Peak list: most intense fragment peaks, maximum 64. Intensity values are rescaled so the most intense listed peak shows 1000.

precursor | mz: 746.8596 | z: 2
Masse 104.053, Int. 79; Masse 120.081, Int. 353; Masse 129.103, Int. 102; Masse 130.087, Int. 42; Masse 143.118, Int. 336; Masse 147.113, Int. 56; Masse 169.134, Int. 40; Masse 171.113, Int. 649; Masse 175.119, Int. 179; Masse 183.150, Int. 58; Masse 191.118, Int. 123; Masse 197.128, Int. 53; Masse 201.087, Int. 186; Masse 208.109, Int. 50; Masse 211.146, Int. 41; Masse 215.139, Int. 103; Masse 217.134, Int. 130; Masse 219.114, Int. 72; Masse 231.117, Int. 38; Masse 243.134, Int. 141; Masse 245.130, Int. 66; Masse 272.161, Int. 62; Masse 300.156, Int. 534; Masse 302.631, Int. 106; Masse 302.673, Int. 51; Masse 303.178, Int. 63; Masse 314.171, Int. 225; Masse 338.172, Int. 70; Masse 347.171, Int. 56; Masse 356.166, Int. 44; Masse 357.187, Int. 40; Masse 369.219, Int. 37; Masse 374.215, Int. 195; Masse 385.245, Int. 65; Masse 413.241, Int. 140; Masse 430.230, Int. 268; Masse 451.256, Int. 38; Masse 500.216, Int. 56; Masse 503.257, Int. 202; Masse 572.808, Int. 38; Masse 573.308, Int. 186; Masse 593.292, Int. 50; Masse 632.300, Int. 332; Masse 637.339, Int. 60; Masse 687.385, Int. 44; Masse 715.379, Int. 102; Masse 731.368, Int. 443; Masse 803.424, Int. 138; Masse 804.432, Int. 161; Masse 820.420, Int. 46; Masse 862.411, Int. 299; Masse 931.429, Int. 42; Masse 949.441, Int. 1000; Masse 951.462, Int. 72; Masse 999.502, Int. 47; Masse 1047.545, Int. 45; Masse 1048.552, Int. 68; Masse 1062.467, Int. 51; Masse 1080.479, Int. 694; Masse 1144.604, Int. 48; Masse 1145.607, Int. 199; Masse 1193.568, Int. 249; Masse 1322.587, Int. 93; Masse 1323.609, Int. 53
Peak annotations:
- 949.441: y9
- 1080.479: y10
- 171.113: b2
- 300.156: b3
- 731.368: y7
- 143.118: a2
- 632.300: y6
- 862.411: y8
- 1193.568: y11
- 314.171: internal AEL
- 503.257: y5
- 374.215: y4
- 201.087: internal AE
- 175.119: y1
- 243.134: internal EL
- 413.241: b4
- 215.139: internal EL-CO
- 104.053: imm. M
- 245.130: internal LM
- 385.245: a4
- 303.178: y3
- 272.161: a3
- 1062.467: y10-H2O
- 931.429: y9-H2O
- 357.187: y4-NH3
- 231.117: internal MV
Peptide call: VAELMSMVEEAGAR
Match confidence: confident, 99%
Formula: C61H105N17O22S2 | Theoretical neutral mass: 1491.7062 Da | Error: -1.0 ppm | Matched intensity: 66% | Cleavages seen: 11 of 13 | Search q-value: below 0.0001 | Protein match: Expressed protein (EmuJ_000990300, A0A068YFT6) | Protein's organism: Echinococcus multilocularis | Observed mass: 1491.705 Da
Looks chimeric with: FAQPPFPLYPGEK [z=2] - y1 147.113, b2 219.114, b3 347.171, y4 430.230, y5 593.292, y9 1047.545, y10 1144.604

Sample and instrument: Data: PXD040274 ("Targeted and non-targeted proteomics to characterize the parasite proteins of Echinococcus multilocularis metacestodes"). Sample source (organism): Echinococcus multilocularis. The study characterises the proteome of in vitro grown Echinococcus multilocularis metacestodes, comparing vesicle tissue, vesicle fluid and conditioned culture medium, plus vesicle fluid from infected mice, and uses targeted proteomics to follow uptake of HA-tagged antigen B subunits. The sample: material: metacestode vesicle tissue; method: nanoLC C18, Q Exactive, data-dependent label-free. The proteins had been digested by trypsin. Fragmented using HCD.